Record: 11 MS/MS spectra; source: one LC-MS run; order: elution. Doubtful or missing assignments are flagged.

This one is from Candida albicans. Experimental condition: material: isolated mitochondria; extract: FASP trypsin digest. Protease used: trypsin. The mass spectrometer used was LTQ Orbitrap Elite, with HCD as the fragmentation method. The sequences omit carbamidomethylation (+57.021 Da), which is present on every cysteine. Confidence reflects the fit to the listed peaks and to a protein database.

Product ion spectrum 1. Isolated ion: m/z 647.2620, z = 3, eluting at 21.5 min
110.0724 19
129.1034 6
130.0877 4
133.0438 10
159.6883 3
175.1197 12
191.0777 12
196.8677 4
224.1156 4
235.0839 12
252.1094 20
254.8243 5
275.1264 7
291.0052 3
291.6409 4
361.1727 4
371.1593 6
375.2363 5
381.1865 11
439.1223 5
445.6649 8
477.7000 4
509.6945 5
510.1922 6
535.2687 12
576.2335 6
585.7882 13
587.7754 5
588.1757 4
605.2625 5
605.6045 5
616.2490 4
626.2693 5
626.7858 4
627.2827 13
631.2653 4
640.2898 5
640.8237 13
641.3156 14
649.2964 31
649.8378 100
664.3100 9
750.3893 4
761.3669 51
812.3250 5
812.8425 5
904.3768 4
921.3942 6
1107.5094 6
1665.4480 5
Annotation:
| m/z | ion |
|---|---|
| 761.3669 | y6 |
| 252.1094 | b2 |
| 110.0724 | Imm-H |
| 175.1197 | y1 |
| 535.2687 | y4 |
| 235.0839 | b2-NH3 |
| 381.1865 | y6(2+) |
| 133.0438 | Imm-C(cam) |
| 664.3100 | y5 |
| 445.6649 | b7(2+) |
| 371.1593 | b3-H2O |
| 510.1922 | b8(2+) 13C |
| 921.3942 | y7 |
| 375.2363 | y3 |
| 509.6945 | b8(2+) |
| 224.1156 | a2 |
| 904.3768 | y7-NH3 |
| 361.1727 | a3 |
Plausible peptides:
- NHHHM[+15.9949]GCQCPECSLR selected as M+1 (98%)
Intensity explained: 40%
Backbone bonds with an ion: 8 of 14

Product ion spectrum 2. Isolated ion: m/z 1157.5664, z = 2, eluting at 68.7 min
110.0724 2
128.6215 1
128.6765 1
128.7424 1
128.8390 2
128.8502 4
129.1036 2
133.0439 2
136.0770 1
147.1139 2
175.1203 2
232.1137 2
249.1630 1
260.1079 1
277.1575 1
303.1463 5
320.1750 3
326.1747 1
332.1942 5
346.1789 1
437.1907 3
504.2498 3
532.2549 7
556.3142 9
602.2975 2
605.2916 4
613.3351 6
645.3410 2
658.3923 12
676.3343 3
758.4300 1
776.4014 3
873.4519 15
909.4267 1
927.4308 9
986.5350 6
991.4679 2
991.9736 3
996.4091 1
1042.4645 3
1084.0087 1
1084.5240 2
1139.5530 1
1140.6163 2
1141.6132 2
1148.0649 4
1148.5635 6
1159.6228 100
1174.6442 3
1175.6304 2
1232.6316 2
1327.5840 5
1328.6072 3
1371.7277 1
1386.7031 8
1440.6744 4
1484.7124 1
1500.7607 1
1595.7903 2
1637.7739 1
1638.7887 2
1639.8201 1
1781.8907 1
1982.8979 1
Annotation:
| m/z | ion |
|---|---|
| 873.4519 | b7 |
| 927.4308 | y10 |
| 1386.7031 | b12 |
| 532.2549 | b4 |
| 1148.5635 | precursor-NH3(2+) |
| 986.5350 | b8 |
| 1327.5840 | y14 |
| 332.1942 | y3 |
| 303.1463 | b2-NH3 |
| 1440.6744 | y15 |
| 1148.0649 | precursor-H2O(2+) |
| 605.2916 | y6 |
| 676.3343 | y7 |
| 504.2498 | y5 |
| 991.9736 | b19(2+) 13C |
| 320.1750 | b2 |
| 1042.4645 | y11 |
| 110.0724 | Imm-H |
| 129.1036 | y1-H2O |
| 991.4679 | b19(2+) |
| 645.3410 | b5 |
| 147.1139 | y1 |
| 1638.7887 | b15 13C |
| 1500.7607 | b14 |
| 1084.0087 | b21(2+) |
| 1637.7739 | b15 |
| 909.4267 | y10-H2O |
| 758.4300 | b6 |
| 1781.8907 | y18 |
| 326.1747 | PDI internal |
| 136.0770 | Imm-Y |
Plausible peptides:
- YRPDIIDLPSTN[+0.9840]GGHATGDGQK selected as M+1 (90%)
Intensity explained: 39%
Backbone bonds with an ion: 14 of 21

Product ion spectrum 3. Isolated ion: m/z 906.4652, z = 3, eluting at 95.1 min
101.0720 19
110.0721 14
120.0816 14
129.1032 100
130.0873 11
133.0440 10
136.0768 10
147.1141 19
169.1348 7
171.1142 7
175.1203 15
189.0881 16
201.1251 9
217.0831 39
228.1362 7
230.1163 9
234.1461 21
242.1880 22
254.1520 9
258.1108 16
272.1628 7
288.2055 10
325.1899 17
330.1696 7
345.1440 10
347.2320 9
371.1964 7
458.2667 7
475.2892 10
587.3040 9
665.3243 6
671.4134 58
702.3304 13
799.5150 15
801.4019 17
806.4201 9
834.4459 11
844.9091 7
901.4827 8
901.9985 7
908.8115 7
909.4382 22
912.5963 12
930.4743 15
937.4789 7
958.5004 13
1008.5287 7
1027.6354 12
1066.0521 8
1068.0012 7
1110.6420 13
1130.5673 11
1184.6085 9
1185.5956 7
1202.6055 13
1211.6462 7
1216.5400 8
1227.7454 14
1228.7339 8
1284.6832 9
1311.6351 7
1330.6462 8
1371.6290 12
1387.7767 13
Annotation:
| m/z | ion |
|---|---|
| 129.1032 | y1-H2O |
| 671.4134 | y6 |
| 217.0831 | b2 |
| 234.1461 | y2 |
| 147.1141 | y1 |
| 101.0720 | Imm-Q |
| 325.1899 | PVQ internal |
| 801.4019 | b7 |
| 189.0881 | a2 |
| 799.5150 | y7 |
| 1227.7454 | y11 |
| 958.5004 | y17(2+) |
| 702.3304 | b6 |
| 1387.7767 | y12 |
| 1027.6354 | y9 |
| 912.5963 | y8 |
| 130.0873 | y1-NH3 |
| 475.2892 | y4 |
| 133.0440 | Imm-C(cam) |
| 587.3040 | b5 |
| 347.2320 | y3 |
| 1216.5400 | b11 |
| 1311.6351 | b12-H2O |
| 458.2667 | b4 |
| 330.1696 | b3 |
| 1185.5956 | b21(2+) |
| 665.3243 | b12(2+) |
Plausible peptides:
- SELKEDVN[+0.9840]GDQLCSLDLKPVQLSK selected as M+1 (55%)
- SELKEDVNGDQ[+0.9840]LCSLDLKPVQLSK selected as M+1 (35%)

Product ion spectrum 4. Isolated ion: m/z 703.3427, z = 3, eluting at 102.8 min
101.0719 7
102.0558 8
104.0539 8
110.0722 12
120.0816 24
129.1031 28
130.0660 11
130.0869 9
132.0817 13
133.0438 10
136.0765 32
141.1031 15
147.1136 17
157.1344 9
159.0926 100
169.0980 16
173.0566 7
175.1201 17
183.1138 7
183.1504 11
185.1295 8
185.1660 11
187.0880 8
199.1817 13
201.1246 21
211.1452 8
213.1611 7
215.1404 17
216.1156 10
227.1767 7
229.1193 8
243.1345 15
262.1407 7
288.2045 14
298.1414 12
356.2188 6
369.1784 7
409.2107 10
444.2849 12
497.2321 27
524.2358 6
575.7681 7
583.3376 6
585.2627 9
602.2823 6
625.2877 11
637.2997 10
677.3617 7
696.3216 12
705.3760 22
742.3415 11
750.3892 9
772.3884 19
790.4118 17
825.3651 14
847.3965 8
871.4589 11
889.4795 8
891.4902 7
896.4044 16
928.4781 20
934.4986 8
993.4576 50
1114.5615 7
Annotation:
| m/z | ion |
|---|---|
| 159.0926 | Imm-W |
| 993.4576 | y9 |
| 129.1031 | y1-H2O |
| 497.2321 | y9(2+) |
| 120.0816 | Imm-F |
| 928.4781 | b10 |
| 772.3884 | b8 |
| 147.1136 | y1 |
| 896.4044 | y8 |
| 169.0980 | PA internal |
| 141.1031 | PA-CO internal |
| 825.3651 | y7 |
| 696.3216 | y6 |
| 298.1414 | PAE internal |
| 871.4589 | b9 |
| 625.2877 | y5 |
| 409.2107 | y3 |
| 130.0869 | y1-NH3 |
| 187.0880 | b3(2+) |
| 102.0558 | Imm-E |
| 1114.5615 | b11 |
| 262.1407 | y2 |
| 369.1784 | PAEA internal |
| 602.2823 | b6 |
| 524.2358 | y4 |
Plausible peptides:
- KDEATGLGVGWPAEATDFDK selected as M+1 (99%)
Intensity explained: 52%
Backbone bonds with an ion: 14 of 19

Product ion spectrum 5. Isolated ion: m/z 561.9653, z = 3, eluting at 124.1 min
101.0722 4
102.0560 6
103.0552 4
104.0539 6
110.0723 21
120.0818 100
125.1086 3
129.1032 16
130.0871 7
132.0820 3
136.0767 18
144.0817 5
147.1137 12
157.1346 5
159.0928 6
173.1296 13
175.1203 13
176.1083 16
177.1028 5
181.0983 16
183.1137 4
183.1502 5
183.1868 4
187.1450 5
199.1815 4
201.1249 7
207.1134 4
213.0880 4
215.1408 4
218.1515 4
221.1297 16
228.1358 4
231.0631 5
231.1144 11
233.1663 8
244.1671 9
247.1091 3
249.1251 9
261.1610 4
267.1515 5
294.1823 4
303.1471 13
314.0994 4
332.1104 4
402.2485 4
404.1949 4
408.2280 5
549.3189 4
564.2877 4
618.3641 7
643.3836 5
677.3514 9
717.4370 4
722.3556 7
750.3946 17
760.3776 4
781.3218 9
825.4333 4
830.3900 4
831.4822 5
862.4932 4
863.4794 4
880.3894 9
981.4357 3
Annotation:
| m/z | ion |
|---|---|
| 120.0818 | Imm-F |
| 750.3946 | y6 |
| 175.1203 | y1 |
| 722.3556 | b6 |
| 863.4794 | y7 |
| 402.2485 | y3 |
| 549.3189 | y4 |
Plausible peptides:
- SKFPDFPISNFINR selected as M+2 (80%)
- anything else (20%)

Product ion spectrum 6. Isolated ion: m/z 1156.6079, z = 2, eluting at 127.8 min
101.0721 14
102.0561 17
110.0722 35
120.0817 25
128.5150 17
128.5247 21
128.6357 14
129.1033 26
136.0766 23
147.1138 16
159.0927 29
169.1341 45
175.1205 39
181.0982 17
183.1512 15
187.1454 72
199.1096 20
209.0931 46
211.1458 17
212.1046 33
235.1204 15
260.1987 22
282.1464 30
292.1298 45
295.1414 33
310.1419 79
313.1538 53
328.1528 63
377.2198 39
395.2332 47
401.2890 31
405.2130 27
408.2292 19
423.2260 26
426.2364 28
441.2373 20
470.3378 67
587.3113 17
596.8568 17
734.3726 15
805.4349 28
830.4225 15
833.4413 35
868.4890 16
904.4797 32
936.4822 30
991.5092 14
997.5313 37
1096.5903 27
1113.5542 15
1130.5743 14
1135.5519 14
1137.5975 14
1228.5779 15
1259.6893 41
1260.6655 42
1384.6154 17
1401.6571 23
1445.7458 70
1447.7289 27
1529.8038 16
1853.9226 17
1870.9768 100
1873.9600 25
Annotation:
| m/z | ion |
|---|---|
| 1870.9768 | y16 |
| 310.1419 | b3-H2O |
| 1445.7458 | y12 |
| 470.3378 | y4 |
| 328.1528 | b3 |
| 313.1538 | PNT internal |
| 209.0931 | b2-H2O |
| 1259.6893 | y11 |
| 997.5313 | y9 |
| 110.0722 | Imm-H |
| 295.1414 | PNT-H2O internal |
| 159.0927 | Imm-W |
| 426.2364 | TIPN internal |
| 1096.5903 | y10 |
| 129.1033 | y1-H2O |
| 423.2260 | b4-H2O |
| 136.0766 | Imm-Y |
| 260.1987 | y2 |
| 199.1096 | a2 |
| 441.2373 | b4 |
| 102.0561 | a1 |
| 147.1138 | y1 |
| 868.4890 | y8 |
Plausible peptides:
- EPTIPNTLWYVESSSHPLLK selected as M+1 (90%)
Intensity explained: 47%
Backbone bonds with an ion: 10 of 19

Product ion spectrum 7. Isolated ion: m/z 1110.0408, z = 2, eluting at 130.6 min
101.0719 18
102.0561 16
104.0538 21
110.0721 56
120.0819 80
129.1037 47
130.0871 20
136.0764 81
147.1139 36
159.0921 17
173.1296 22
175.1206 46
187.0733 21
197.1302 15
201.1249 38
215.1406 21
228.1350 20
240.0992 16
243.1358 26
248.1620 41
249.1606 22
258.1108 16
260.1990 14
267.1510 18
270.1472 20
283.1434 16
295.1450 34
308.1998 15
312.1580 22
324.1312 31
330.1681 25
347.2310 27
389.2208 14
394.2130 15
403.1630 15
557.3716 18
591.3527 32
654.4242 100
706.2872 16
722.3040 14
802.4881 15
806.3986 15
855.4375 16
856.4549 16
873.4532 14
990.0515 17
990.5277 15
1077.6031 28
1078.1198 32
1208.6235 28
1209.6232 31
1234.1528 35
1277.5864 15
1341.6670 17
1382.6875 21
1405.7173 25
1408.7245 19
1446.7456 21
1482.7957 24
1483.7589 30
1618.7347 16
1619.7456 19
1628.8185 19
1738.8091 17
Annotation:
| m/z | ion |
|---|---|
| 654.4242 | y6 |
| 136.0764 | Imm-Y |
| 120.0819 | Imm-F |
| 129.1037 | y1-H2O |
| 248.1620 | y2 |
| 147.1139 | y1 |
| 1209.6232 | y10 13C |
| 1208.6235 | y10 |
| 347.2310 | y3 |
| 104.0538 | Imm-M |
| 130.0871 | y1-NH3 |
| 270.1472 | b3-H2O |
| 1628.8185 | y14 |
| 1408.7245 | y12 |
| 557.3716 | y5 |
| 102.0561 | Imm-E |
| 308.1998 | PPI internal |
| 806.3986 | y14-NH3(2+) |
Plausible peptides:
- TSVN[+0.9840]GMGYTVYEDFPPIVTK (85%)
- anything else (15%)
Intensity explained: 38%
Backbone bonds with an ion: 8 of 19

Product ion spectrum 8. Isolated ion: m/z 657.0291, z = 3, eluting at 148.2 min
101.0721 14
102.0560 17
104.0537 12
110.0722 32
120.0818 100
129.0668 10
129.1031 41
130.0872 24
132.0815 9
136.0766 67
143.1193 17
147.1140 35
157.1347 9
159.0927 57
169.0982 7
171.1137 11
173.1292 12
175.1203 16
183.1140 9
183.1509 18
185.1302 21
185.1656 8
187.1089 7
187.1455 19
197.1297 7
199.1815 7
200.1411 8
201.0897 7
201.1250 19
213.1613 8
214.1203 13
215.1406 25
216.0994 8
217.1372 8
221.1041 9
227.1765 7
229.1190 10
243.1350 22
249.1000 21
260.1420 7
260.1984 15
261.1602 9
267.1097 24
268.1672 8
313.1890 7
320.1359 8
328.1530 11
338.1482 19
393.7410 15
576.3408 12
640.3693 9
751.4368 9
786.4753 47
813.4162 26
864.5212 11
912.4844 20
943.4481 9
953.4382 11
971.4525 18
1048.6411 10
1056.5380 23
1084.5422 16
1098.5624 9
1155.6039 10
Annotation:
| m/z | ion |
|---|---|
| 136.0766 | Imm-Y |
| 786.4753 | y7 |
| 129.1031 | y1-H2O |
| 147.1140 | y1 |
| 130.0872 | y1-NH3 |
| 1056.5380 | a9 |
| 971.4525 | b8 |
| 1084.5422 | b9 |
| 393.7410 | y7(2+) |
| 260.1984 | y2 |
| 101.0721 | Imm-Q |
| 576.3408 | y5 |
| 953.4382 | b8-H2O |
| 640.3693 | PLTTNL internal |
| 216.0994 | b2 |
Plausible peptides:
- NTLEQIYSIVPLTTNLK plus a sodium ion in place of a proton (+21.982 Da), site not determined (40%)
- anything else (60%)

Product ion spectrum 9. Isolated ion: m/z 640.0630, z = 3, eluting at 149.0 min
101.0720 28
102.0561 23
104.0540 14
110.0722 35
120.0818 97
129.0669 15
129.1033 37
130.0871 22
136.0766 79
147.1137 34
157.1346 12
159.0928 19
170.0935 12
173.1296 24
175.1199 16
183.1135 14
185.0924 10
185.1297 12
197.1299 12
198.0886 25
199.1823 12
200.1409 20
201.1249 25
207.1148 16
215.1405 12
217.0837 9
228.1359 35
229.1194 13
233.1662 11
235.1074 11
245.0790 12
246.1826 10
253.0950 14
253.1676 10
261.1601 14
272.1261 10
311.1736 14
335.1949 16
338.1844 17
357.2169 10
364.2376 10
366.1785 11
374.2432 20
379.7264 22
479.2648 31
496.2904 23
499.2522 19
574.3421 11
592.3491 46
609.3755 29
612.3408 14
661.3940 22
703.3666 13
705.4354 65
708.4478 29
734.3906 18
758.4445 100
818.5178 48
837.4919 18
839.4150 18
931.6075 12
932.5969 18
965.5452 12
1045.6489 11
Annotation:
| m/z | ion |
|---|---|
| 758.4445 | y7 |
| 705.4354 | b6 |
| 818.5178 | b7 |
| 592.3491 | b5 |
| 129.1033 | y1-H2O |
| 110.0722 | Imm-H |
| 147.1137 | y1 |
| 479.2648 | b4 |
| 379.7264 | y7(2+) |
| 661.3940 | y6 |
| 130.0871 | y1-NH3 |
| 374.2432 | y3 |
| 499.2522 | PSSLN internal |
| 612.3408 | PSSLNI internal |
| 199.1823 | a2 |
| 931.6075 | b8 |
| 366.1785 | LHD internal |
| 1045.6489 | b9 |
| 574.3421 | b5-H2O |
| 272.1261 | PSS internal |
| 364.2376 | b3 |
| 357.2169 | y3-NH3 |
Plausible peptides:
- LLHDILILNLPSSLNIK selected as M+2 (99%)
Intensity explained: 42%
Backbone bonds with an ion: 11 of 16

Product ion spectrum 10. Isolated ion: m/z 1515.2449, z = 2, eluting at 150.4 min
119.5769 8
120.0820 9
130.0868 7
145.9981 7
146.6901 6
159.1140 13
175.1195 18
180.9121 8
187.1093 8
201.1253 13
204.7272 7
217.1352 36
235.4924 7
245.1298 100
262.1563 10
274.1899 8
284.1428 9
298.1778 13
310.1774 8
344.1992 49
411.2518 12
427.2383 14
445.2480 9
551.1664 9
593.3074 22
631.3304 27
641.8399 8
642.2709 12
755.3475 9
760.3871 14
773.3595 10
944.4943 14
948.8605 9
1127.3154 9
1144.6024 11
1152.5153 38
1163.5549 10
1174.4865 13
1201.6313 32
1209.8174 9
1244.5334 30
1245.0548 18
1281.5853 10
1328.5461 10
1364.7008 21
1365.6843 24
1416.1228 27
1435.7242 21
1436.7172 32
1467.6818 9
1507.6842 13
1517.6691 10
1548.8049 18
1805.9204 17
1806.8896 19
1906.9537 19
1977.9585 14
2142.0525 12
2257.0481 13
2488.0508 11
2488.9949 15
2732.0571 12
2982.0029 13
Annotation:
| m/z | ion |
|---|---|
| 1201.6313 | y11 |
| 1436.7172 | y13 13C |
| 631.3304 | y5 |
| 1364.7008 | y12 |
| 1435.7242 | y13 |
| 1906.9537 | y18 |
| 1548.8049 | y14 |
| 175.1195 | y1 |
| 1805.9204 | y17 |
| 760.3871 | y6 |
| 944.4943 | y8 |
| 159.1140 | a2 |
| 642.2709 | b7-H2O |
| 411.2518 | y3 |
| 1144.6024 | y10 |
| 773.3595 | b8 |
| 755.3475 | b8-H2O |
| 187.1093 | b2 |
| 274.1899 | y2 |
Plausible peptides:
- SVETGEGIDYATGEALAYGSLALEGYHVR selected as M+1 (99%)
Intensity explained: 31%
Backbone bonds with an ion: 15 of 28

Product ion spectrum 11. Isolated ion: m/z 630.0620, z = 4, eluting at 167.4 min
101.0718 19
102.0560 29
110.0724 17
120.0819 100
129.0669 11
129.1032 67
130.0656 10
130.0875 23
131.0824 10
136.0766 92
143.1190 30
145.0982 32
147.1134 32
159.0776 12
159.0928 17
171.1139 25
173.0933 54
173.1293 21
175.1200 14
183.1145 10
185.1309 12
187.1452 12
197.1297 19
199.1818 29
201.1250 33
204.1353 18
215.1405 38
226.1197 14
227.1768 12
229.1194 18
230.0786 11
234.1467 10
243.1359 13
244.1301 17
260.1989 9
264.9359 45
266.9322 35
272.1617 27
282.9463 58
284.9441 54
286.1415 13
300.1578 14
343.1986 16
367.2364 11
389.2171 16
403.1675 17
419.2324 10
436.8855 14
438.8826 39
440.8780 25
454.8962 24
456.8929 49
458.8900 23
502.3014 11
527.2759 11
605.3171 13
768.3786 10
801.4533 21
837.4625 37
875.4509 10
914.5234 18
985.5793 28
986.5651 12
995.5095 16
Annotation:
| m/z | ion |
|---|---|
| 120.0819 | Imm-F |
| 129.1032 | y1-H2O |
| 147.1134 | y1 |
| 102.0560 | a1 |
| 130.0875 | y1-NH3 |
| 101.0718 | Imm-Q |
| 204.1353 | y2 |
| 159.0928 | Imm-W |
| 403.1675 | b3 |
| 110.0724 | Imm-H |
| 527.2759 | y4 |
Plausible peptides:
- ECLISLLIDNAQNFNNEHWGK selected as M+2 (20%)
- VAEVLEDKKRPIEDQCDGNSSK (10%)
- anything else (70%)